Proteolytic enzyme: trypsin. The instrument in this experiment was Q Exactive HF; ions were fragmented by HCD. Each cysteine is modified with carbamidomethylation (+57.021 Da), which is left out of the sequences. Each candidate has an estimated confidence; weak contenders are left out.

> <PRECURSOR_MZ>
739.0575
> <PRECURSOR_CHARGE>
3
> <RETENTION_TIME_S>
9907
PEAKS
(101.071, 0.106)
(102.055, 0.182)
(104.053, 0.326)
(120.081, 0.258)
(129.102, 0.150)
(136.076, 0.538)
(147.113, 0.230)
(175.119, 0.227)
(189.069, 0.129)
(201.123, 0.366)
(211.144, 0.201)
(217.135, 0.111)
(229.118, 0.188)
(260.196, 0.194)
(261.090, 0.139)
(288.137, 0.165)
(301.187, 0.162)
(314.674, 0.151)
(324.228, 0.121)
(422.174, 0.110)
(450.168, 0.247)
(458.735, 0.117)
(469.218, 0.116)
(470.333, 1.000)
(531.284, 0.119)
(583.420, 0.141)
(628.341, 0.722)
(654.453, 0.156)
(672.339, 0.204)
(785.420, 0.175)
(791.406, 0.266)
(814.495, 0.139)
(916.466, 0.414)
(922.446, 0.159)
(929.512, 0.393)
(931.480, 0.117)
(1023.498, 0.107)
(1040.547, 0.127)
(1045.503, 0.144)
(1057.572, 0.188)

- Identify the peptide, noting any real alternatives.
  MGVLDGVLMELQDCALPLLK 0.99

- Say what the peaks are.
  Imm-Q at 101.071 | Imm-E at 102.055 | Imm-M at 104.053 | y1-H2O at 129.102 | y1 at 147.113 | b2 at 189.069 | internal LD-CO at 201.123 | internal LP at 211.144 | internal LD at 229.118 | y2 at 260.196 | internal ME at 261.090 | b3 at 288.137 | internal LPL at 324.228 | y4 at 470.333 | y5 at 583.420 | y6 at 654.453 | b7 at 672.339 | b8 at 785.420 | b9 at 916.466 | y8 at 929.512 | y9-NH3 at 1040.547 | b10 at 1045.503 | y9 at 1057.572